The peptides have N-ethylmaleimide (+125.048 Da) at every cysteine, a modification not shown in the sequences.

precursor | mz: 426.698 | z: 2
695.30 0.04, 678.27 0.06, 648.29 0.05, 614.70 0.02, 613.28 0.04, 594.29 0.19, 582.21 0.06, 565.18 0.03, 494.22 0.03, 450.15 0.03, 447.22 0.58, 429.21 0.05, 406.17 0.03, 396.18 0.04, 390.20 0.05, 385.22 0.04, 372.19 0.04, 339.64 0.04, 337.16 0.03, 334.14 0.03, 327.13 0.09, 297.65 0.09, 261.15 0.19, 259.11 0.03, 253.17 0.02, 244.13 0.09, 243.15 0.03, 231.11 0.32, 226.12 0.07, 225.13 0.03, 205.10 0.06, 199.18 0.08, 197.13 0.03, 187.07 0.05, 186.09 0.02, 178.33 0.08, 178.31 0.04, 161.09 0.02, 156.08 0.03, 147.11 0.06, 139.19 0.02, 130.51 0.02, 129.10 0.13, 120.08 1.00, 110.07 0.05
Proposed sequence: YGGQLEW
How sure: 35%
Fragment annotation:
- y1, 205.10
- y2, 334.14
- b4, 406.17
- y3-H2O, 429.21
- y3, 447.22
- b6, 648.29

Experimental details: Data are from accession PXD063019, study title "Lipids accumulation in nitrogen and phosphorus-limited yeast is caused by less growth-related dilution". Species in the dataset: Yarrowia lipolytica and Rhodotorula toruloides. Sample conditions: strain: IFO0880; material: cells; method: label-free data-dependent acquisition, Orbitrap Fusion Lumos. For digestion, trypsin was used. The fragmentation method was HCD.